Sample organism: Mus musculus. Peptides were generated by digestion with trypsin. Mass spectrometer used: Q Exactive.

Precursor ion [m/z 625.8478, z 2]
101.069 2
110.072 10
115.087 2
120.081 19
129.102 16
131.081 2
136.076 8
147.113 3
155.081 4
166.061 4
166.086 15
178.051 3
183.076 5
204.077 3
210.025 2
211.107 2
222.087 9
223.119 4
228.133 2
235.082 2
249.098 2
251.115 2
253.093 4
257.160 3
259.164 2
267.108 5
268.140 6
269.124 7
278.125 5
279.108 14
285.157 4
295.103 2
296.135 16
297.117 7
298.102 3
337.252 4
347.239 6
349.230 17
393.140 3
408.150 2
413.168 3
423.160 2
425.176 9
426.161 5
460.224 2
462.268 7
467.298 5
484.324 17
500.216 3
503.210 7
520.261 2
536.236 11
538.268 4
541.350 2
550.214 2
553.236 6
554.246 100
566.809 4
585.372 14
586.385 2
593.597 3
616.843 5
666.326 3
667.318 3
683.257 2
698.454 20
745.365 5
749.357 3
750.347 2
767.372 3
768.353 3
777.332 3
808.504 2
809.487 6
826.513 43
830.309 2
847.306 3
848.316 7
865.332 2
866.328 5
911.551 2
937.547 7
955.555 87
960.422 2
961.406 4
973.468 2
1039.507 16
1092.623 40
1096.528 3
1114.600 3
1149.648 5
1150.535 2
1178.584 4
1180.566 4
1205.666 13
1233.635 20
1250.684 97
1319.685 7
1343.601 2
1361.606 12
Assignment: TH(cam)EQLTPLVR
Reliability: about even
Competing matches: (cam)-THEQLTPLVR (less likely)
Precursor neutral mass: 1249.681 Da
Labelled peaks (first sequence): [(484.324, "y4"), (585.372, "y5"), (698.454, "y6"), (826.513, "y7"), (955.555, "y8"), (1149.648, "y9"), (296.135, "b2"), (425.176, "b3"), (553.236, "b4"), (666.326, "b5"), (767.372, "b6"), (257.160, "y2-NH3"), (467.298, "y4-NH3"), (808.504, "y7-H2O"), (809.487, "y7-NH3"), (937.547, "y8-H2O"), (566.809, "y9-NH3 2+"), (278.125, "b2-H2O"), (749.357, "b6-H2O"), (750.347, "b6-NH3"), (268.140, "a2"), (616.843, "parent-H2O 2+"), (1250.684, "parent"), (101.069, "Imm-Q"), (110.072, "Imm-H")]